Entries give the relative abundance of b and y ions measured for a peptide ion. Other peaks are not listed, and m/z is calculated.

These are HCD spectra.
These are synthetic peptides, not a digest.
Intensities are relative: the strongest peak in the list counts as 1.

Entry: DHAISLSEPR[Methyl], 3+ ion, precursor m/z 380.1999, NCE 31
[
286.19	1.000 (y2)
324.13	0.590 (b3)
502.26	0.570 (y4)
253.09	0.540 (b2)
189.13	0.450 (y1)
524.25	0.200 (b5)
437.21	0.190 (b4)
415.23	0.100 (y3)
615.35	0.040 (y5)
143.60	0.020 (y2²⁺)
637.33	0.010 (b6)
]

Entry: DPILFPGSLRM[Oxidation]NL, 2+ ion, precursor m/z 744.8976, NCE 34
[
326.17	1.000 (b3)
903.47	0.780 (y8)
439.26	0.480 (b4)
1050.54	0.310 (y9)
213.09	0.280 (b2)
586.32	0.140 (b5)
452.24	0.130 (y8²⁺)
1163.62	0.130 (y10)
806.42	0.070 (y7)
525.77	0.020 (y9²⁺)
549.28	0.020 (y4)
749.40	0.020 (y6)
662.37	0.010 (y5)
1276.71	0.010 (y11)
]

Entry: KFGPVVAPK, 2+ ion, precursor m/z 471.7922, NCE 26
[
814.48	1.000 (y8)
667.41	0.770 (y7)
244.17	0.470 (y2)
699.42	0.380 (b7)
315.20	0.170 (y3)
276.17	0.130 (b2)
628.38	0.110 (b6)
610.39	0.090 (y6)
147.11	0.050 (y1)
414.27	0.050 (y4)
529.31	0.030 (b5)
333.19	0.020 (b3)
350.21	0.020 (b7²⁺)
796.47	0.020 (b8)
305.70	0.010 (y6²⁺)
]

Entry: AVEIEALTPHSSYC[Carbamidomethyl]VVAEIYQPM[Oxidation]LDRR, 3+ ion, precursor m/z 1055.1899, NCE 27
[
1169.06	1.000 (y19²⁺)
300.16	0.604 (b3)
331.22	0.419 (y2)
1219.58	0.395 (y20²⁺)
613.32	0.372 (b6)
171.11	0.302 (b2)
542.28	0.233 (b5)
413.24	0.209 (b4)
827.45	0.186 (b8)
726.40	0.163 (b7)
1311.64	0.163 (y22²⁺)
1376.17	0.163 (y23²⁺)
175.12	0.140 (y1)
1120.53	0.116 (y18²⁺)
1276.13	0.116 (y21²⁺)
1052.00	0.070 (y17²⁺)
402.21	0.047 (y6²⁺)
547.77	0.047 (y8²⁺)
604.32	0.047 (y9²⁺)
924.50	0.047 (b9)
1008.49	0.047 (y16²⁺)
1336.67	0.047 (y10)
1432.71	0.047 (y24²⁺)
1359.66	0.023 (b24²⁺)
]

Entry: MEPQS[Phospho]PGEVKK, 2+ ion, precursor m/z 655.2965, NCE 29
[
525.26	1.000 (y9²⁺)
1049.50	0.250 (y9)
261.09	0.170 (b2)
657.39	0.170 (y6)
824.39	0.060 (y7)
147.11	0.040 (y1)
374.28	0.040 (y3)
275.21	0.030 (y2)
589.78	0.010 (y10²⁺)
]

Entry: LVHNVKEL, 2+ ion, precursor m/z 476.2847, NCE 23
[
370.21	1.000 (y6²⁺)
739.41	0.320 (y6)
410.74	0.270 (b7²⁺)
419.74	0.190 (y7²⁺)
563.33	0.120 (b5)
602.35	0.120 (y5)
350.22	0.110 (b3)
213.16	0.090 (b2)
691.42	0.080 (b6)
261.14	0.050 (y2)
464.26	0.050 (b4)
838.48	0.050 (y7)
132.10	0.040 (y1)
389.24	0.040 (y3)
820.47	0.040 (b7)
346.22	0.030 (b6²⁺)
488.31	0.030 (y4)
]

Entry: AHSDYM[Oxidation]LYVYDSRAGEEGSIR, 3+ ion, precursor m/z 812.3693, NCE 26
[
1114.00	1.000 (y19²⁺)
209.10	0.750 (b2)
531.27	0.438 (y10²⁺)
801.38	0.312 (y14²⁺)
296.14	0.125 (b3)
1012.97	0.125 (y17²⁺)
1070.49	0.125 (y18²⁺)
931.44	0.062 (y16²⁺)
]